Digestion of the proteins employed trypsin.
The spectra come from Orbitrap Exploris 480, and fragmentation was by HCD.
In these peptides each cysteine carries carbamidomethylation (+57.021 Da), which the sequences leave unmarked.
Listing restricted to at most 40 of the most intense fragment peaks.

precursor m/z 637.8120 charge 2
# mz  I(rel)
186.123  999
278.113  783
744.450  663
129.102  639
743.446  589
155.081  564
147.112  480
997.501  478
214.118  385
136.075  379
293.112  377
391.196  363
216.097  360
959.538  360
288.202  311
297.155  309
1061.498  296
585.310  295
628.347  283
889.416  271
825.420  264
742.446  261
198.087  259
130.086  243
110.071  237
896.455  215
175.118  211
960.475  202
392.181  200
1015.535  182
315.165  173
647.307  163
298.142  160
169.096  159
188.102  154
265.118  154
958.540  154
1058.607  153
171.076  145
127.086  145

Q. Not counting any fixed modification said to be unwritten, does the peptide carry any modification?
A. Yes, the peptide is modified: oxidation on M9.

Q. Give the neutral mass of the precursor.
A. 1273.609 Da, obtained as 2 × (m/z − 1.00728).

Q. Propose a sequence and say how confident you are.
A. NVTAGANPM(ox)DIR, 99%

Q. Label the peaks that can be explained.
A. 175.118 (y1), 288.202 (y2), 889.416 (y8), 1061.498 (y10), 214.118 (b2), 315.165 (b3), 825.420 (y8-CH4SO), 896.455 (y9-CH4SO), 997.501 (y10-CH4SO), 297.155 (b3-H2O), 298.142 (b3-NH3), 186.123 (a2)

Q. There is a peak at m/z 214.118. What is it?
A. m/z: 214.118 | Ion: b2 | Description: the first 2 residues (NV), charge 1+

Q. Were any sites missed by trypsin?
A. Zero missed sites.

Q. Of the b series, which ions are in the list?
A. b2 and b3.

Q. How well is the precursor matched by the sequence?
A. Theoretical m/z = 637.8115, thus error = +0.8 ppm.